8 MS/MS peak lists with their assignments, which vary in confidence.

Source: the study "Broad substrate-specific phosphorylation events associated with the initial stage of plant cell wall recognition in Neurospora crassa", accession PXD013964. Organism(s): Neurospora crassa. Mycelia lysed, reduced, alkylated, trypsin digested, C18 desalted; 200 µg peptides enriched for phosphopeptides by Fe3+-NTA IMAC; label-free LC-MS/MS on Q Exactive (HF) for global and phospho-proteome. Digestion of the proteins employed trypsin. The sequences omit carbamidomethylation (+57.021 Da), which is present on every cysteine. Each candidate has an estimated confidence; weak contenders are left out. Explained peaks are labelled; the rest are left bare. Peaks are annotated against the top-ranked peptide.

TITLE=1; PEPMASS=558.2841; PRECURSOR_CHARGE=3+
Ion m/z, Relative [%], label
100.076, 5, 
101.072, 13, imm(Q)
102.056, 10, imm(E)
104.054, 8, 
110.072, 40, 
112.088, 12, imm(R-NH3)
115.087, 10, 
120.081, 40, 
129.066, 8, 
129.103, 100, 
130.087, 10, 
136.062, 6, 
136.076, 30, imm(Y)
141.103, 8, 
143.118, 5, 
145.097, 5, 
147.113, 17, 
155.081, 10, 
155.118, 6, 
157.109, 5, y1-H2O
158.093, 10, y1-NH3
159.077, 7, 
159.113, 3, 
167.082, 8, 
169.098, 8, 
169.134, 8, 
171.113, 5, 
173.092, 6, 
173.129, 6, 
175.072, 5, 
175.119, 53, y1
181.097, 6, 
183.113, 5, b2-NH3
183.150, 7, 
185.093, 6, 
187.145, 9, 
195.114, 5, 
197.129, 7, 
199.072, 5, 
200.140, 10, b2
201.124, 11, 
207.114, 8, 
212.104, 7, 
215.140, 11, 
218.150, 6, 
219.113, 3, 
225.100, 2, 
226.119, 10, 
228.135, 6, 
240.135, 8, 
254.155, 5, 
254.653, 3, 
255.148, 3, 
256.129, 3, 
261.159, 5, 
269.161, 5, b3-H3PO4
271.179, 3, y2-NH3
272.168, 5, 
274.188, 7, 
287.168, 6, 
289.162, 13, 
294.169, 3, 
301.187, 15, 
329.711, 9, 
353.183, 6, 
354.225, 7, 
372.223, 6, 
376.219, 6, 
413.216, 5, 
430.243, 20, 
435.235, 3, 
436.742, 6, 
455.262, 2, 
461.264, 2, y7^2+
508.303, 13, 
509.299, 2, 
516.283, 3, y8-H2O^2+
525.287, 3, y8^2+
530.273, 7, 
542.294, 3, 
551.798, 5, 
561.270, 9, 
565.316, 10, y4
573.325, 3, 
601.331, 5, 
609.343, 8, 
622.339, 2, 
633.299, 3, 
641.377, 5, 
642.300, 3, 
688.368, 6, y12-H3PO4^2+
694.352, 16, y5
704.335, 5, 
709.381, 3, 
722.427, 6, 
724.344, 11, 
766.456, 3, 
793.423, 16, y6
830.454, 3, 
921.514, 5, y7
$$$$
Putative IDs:
- AKS[+79.9663]VGTQKVENYLR (prob. 60%)
- AKSVGT[+79.9663]QKVENYLR (prob. 40%)
The site of the modification is ambiguous.
Measured neutral mass: 1671.830 Da

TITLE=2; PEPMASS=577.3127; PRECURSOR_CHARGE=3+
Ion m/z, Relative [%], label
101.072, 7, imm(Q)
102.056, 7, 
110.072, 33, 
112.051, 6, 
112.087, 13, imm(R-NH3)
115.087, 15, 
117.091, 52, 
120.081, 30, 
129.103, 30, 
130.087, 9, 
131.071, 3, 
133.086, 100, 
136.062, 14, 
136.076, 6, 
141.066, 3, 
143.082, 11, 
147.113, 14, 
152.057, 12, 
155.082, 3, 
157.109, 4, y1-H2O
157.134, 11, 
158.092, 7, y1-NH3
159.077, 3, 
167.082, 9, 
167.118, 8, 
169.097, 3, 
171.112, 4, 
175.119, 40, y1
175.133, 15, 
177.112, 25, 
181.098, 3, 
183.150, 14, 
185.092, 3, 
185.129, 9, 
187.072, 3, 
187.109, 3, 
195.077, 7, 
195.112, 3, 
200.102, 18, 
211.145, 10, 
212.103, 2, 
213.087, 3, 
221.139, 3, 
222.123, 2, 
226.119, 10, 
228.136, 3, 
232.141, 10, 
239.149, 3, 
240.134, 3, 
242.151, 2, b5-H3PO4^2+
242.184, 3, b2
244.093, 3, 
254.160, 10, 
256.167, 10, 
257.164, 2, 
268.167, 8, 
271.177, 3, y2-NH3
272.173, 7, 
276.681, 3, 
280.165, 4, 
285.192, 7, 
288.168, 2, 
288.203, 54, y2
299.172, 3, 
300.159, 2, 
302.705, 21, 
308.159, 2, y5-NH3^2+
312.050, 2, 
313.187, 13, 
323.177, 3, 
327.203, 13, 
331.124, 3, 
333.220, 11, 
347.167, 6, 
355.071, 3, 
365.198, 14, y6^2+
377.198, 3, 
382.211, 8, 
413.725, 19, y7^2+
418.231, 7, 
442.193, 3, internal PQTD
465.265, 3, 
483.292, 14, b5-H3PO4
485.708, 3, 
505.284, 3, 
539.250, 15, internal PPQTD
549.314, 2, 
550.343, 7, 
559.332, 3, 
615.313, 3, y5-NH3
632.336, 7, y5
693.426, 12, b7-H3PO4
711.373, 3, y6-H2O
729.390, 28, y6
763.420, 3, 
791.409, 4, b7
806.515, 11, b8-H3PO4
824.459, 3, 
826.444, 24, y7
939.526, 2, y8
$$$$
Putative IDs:
- KLSAT[+79.9663]PILPPQTDLR (prob. 85%)
- KLS[+79.9663]ATPILPPQTDLR (prob. 10%)
The site of the modification is ambiguous.
Mods: phosphorylation on T5
Backbone bonds with an ion: 7 of 14
Measured neutral mass: 1728.916 Da

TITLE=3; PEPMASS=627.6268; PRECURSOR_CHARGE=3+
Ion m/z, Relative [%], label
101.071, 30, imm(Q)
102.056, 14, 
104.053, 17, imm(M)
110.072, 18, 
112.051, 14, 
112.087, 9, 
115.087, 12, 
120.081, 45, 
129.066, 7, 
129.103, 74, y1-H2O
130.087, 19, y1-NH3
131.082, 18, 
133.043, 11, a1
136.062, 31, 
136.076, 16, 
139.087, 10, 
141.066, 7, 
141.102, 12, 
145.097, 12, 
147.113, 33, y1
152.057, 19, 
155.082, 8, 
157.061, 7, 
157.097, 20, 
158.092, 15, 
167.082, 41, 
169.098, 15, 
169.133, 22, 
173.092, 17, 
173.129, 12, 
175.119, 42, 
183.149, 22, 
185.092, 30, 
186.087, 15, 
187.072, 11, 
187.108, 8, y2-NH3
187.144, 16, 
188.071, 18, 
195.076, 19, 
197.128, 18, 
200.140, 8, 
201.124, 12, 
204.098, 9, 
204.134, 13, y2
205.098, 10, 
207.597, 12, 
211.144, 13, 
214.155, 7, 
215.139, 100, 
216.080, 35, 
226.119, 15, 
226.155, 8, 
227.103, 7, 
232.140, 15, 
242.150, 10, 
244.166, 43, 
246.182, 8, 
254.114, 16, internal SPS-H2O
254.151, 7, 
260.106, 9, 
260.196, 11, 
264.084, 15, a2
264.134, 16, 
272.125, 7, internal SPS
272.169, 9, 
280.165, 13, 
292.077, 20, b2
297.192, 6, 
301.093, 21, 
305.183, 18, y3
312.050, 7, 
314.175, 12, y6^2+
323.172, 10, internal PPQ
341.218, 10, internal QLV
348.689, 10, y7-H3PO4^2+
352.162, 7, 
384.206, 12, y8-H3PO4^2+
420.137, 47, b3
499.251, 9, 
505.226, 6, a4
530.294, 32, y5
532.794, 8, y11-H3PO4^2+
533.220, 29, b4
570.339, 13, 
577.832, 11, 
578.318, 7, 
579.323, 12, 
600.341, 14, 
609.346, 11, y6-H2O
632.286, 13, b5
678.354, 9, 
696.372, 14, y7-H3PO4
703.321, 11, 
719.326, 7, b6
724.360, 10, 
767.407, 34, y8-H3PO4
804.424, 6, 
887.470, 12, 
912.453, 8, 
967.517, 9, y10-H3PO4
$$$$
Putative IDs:
- CMQLVSPSLAS[+79.9663]PPQTGK (prob. 99%)
Mods: phosphorylation on S11
Backbone bonds with an ion: 10 of 16
Measured neutral mass: 1879.859 Da

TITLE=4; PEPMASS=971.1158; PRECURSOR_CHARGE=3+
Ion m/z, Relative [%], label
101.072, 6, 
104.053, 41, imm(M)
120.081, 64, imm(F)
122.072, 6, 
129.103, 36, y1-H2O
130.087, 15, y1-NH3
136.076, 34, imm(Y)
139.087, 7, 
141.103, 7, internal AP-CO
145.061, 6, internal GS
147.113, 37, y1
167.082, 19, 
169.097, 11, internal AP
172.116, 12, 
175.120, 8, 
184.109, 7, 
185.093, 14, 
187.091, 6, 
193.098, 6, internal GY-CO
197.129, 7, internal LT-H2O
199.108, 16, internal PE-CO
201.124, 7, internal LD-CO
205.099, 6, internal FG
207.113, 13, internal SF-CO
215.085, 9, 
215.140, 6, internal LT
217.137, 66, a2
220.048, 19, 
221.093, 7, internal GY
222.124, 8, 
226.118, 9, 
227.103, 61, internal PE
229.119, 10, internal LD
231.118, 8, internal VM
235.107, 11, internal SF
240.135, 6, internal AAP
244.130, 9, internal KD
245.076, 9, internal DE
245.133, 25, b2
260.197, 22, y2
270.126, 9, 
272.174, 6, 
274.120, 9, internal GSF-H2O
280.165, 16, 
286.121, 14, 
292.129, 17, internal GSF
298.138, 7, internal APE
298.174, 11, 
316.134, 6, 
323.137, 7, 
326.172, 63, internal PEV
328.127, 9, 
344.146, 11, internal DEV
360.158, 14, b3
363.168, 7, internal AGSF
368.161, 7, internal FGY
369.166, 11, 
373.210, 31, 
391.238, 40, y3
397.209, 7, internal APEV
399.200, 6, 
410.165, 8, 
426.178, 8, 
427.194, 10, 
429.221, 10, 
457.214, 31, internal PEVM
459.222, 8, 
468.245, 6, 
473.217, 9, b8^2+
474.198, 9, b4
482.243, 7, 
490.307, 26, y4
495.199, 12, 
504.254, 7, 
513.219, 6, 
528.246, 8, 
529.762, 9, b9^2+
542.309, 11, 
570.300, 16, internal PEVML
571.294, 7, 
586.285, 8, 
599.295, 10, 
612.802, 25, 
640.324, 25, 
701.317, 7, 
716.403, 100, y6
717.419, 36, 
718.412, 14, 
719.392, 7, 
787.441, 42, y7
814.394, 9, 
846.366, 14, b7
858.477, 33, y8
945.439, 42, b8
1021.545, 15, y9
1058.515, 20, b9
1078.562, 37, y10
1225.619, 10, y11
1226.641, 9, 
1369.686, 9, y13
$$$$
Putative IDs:
- MLDNKDEVLTT[+79.9663]MAGSFGYAAPEVMLK (prob. 60%)
- MLDNKDEVLT[+79.9663]TMAGSFGYAAPEVMLK (prob. 35%)
The site of the modification is ambiguous.
Measured neutral mass: 2910.326 Da

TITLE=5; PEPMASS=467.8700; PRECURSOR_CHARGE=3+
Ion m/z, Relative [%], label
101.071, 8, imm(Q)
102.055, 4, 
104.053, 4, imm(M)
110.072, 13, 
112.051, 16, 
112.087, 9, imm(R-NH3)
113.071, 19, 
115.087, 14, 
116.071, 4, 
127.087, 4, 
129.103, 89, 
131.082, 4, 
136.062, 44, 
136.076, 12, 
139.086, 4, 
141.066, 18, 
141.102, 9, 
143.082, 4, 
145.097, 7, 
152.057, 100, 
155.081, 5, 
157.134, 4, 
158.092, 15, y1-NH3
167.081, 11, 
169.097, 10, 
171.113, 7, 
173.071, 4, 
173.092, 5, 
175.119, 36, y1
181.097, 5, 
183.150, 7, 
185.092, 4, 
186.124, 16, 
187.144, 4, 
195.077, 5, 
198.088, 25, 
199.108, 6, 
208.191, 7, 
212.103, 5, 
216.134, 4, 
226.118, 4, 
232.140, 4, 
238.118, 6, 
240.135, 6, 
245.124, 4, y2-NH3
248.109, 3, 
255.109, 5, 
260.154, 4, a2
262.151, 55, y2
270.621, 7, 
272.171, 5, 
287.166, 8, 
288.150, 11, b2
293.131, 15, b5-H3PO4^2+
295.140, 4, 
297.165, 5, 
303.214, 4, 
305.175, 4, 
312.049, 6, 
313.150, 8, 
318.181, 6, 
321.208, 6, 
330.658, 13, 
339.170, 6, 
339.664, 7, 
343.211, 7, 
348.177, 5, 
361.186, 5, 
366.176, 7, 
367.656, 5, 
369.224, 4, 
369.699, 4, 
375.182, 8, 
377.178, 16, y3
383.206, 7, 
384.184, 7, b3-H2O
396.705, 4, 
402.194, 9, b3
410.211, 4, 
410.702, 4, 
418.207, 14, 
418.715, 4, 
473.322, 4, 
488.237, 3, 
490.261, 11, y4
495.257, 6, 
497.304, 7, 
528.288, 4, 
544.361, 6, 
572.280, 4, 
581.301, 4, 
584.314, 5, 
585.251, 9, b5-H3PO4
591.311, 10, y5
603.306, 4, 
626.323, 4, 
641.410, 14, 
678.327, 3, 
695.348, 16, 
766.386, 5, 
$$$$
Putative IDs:
- RMNS[+79.9663]NQTLDSR (prob. 98%)
Mods: phosphorylation on S4
Backbone bonds with an ion: 7 of 10
Measured neutral mass: 1400.588 Da

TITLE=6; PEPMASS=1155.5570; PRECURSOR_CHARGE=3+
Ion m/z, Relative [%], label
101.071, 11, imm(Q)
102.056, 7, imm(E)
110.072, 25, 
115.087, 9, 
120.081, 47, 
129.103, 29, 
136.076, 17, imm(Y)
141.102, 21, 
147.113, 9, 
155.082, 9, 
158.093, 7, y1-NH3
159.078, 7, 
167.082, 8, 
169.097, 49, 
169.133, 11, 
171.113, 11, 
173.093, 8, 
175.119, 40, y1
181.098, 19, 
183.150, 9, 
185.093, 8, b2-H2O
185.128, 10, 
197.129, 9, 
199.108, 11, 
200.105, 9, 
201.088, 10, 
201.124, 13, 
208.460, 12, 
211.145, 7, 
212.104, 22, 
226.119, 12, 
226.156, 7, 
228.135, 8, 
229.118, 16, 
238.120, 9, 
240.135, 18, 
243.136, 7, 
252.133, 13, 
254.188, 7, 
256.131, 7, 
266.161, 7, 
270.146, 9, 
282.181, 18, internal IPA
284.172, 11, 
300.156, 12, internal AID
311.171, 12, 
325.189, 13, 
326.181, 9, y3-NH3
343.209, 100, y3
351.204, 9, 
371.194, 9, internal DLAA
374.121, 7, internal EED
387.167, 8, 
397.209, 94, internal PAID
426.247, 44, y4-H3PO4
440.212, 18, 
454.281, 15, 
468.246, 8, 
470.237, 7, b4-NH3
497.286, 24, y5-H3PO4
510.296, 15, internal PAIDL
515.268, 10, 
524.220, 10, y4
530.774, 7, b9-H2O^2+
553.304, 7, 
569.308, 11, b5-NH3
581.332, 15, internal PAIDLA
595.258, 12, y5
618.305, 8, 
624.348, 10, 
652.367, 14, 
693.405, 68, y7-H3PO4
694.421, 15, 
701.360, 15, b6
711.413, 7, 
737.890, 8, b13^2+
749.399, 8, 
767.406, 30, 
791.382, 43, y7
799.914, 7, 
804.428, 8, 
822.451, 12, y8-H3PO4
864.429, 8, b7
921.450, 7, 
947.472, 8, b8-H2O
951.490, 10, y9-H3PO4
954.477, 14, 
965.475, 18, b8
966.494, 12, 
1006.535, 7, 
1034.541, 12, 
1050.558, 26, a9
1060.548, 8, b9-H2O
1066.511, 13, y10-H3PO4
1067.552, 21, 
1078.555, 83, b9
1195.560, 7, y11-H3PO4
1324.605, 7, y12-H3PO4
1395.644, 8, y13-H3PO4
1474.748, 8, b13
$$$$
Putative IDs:
- TTQRVDYTIPAIDLAALEAEEDEEPVAT[+79.9663]PAR (prob. 99%)
Mods: phosphorylation on T28
Backbone bonds with an ion: 10 of 30
Measured neutral mass: 3463.649 Da

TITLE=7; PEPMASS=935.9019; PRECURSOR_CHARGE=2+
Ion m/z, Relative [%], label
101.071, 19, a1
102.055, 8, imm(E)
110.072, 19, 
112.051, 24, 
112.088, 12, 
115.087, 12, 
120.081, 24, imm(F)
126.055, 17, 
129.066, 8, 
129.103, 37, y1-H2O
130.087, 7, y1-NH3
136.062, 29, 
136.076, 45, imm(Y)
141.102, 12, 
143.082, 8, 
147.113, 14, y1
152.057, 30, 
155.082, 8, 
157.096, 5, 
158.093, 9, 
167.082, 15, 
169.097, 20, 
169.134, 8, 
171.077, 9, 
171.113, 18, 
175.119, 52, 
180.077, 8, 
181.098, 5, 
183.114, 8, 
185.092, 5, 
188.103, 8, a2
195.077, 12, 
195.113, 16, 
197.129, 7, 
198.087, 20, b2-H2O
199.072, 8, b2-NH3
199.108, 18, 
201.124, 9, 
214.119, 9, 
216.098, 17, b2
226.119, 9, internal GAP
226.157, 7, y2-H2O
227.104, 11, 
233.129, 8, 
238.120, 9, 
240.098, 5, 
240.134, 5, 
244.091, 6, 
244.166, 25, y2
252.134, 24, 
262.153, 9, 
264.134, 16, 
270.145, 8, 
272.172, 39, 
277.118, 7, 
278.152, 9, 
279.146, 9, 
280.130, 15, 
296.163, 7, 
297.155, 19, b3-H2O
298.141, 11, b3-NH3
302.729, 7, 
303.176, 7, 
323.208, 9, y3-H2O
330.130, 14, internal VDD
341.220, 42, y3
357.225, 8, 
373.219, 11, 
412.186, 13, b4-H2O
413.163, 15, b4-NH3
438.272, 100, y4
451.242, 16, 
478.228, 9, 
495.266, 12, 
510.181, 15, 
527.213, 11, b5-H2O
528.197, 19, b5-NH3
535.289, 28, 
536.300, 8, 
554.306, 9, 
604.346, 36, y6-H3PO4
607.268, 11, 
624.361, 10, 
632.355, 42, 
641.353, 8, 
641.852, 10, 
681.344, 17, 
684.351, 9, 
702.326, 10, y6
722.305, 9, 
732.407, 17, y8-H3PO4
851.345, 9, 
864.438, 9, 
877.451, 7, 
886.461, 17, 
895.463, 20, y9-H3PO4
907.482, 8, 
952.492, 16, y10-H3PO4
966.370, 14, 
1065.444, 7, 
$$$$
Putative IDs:
- QSVDDFEGYGAPS[+79.9663]PPPK (prob. 99%)
Mods: phosphorylation on S13
Backbone bonds with an ion: 6 of 16
Measured neutral mass: 1869.789 Da

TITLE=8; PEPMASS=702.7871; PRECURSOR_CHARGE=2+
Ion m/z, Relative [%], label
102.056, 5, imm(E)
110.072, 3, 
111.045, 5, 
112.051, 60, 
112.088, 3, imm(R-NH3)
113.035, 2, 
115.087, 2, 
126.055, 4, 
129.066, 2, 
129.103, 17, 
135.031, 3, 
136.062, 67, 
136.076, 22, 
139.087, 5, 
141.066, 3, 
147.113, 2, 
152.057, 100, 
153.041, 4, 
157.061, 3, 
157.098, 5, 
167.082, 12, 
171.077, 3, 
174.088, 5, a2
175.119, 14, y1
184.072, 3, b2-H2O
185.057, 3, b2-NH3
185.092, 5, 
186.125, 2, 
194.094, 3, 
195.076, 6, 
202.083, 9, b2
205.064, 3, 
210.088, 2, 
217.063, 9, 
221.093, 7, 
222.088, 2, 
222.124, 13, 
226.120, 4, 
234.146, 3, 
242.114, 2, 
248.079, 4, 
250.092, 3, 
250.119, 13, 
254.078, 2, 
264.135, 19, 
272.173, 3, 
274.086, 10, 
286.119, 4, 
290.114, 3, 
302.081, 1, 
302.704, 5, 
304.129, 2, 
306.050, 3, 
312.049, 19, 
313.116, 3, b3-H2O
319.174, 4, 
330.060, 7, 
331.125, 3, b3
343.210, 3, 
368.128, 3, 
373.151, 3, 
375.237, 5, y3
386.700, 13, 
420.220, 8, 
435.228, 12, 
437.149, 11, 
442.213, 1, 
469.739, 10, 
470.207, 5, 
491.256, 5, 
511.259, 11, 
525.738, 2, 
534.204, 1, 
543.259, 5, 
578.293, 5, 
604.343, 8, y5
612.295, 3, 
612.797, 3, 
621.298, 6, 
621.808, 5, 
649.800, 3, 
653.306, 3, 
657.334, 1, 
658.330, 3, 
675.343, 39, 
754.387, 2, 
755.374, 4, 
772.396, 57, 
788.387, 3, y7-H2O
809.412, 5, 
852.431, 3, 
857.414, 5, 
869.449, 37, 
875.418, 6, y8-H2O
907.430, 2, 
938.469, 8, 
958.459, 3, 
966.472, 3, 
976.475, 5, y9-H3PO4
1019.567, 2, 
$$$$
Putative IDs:
- NSET[+79.9663]SSDTQSIR (prob. 50%)
- NSETS[+79.9663]SDTQSIR (prob. 25%)
- NSETSS[+79.9663]DTQSIR (prob. 10%)
The site of the modification is ambiguous.
Measured neutral mass: 1403.560 Da